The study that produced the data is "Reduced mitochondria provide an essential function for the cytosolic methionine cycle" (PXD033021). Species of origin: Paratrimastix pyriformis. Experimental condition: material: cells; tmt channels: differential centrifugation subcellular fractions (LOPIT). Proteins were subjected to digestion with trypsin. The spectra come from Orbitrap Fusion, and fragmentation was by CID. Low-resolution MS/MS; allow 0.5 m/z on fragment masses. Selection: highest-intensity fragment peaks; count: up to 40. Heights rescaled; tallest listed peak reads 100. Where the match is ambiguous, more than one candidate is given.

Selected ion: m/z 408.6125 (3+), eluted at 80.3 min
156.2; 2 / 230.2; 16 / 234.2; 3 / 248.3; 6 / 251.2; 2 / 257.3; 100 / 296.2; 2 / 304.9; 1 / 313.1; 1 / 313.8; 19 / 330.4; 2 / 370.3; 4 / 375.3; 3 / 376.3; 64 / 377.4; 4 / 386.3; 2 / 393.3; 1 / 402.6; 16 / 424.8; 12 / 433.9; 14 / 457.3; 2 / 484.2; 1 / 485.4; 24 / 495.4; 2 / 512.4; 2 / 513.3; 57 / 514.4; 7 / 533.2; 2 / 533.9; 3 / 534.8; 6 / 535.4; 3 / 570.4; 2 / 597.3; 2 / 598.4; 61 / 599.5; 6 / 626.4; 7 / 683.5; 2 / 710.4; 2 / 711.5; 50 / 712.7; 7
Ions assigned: y2++ 257.3 | y3++ 313.8 | y4++ 370.3 | y1 376.3 | y1 M+1 377.4 | b2 386.3 | precursor-H2O+++ 402.6 | b6++ 424.8 | b3 485.4 | y2 513.3 | y2 M+1 514.4 | b4 598.4 | b4 M+1 599.5 | y3 626.4 | b5 711.5
Peptide candidates:
1) [+229.1629]-VGVLLHK[+229.1629] - 99%
Modified residues: a TMT 6/10/11-plex tag on the N-terminus and a TMT 6/10/11-plex tag on K7; Precursor mass error: -0.9 ppm; Bonds covered: 5 of 6; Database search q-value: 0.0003; Protein: DNA-directed RNA polymerase (PAPYR_10498, A0ABQ8U5V8); Protein's organism: Paratrimastix pyriformis